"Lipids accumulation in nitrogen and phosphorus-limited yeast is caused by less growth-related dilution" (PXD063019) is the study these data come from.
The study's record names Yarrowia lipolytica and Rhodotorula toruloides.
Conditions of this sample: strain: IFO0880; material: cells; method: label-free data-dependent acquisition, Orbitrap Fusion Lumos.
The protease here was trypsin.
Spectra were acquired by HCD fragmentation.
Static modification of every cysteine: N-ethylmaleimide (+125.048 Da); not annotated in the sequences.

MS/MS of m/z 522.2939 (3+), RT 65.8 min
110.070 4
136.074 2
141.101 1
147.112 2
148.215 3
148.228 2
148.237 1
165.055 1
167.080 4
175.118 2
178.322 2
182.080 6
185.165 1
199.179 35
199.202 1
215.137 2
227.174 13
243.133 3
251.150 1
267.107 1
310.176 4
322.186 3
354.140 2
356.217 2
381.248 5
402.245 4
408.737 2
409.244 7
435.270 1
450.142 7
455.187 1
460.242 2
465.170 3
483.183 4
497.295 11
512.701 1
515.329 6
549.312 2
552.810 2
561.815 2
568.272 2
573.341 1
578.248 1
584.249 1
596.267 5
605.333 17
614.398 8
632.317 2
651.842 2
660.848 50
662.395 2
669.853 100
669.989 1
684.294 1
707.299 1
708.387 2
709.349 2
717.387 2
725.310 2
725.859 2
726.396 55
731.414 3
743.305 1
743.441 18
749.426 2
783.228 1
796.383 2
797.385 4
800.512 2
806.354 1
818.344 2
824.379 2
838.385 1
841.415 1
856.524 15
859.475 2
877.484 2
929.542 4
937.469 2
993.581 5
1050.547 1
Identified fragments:
y1 +R: 175.12
y3 +NL: 402.25
y4 +L: 515.33
y5 +V: 614.40
y6 +E: 743.44
y7 +L: 856.52
y8 +H: 993.58
y8++: 497.30
y9++ +E: 561.82
y10++ +S: 605.33
y11++ +E: 669.85
y12++ +L: 726.40
b2 +LL: 227.17
b3 +E: 356.22
b6 +SEH: 709.35
b9 +LEV: 1050.55
y9-H2O++: 552.81
y11-H2O++: 660.85
y12-H2O++: 717.39
a2: 199.18
internal LE-CO: 215.14
internal LE: 243.13
internal HL: 251.15
internal EH: 267.11
internal SEH: 354.14
internal ESEH: 483.18
Imm-H: 110.07
Sequence: LLESEHLEVLNLR
Probability correct: 99%
Monoisotopic mass: 1563.8621 Da
Precursor error: -1.4 ppm
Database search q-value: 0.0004
Neutral mass: 1563.860 Da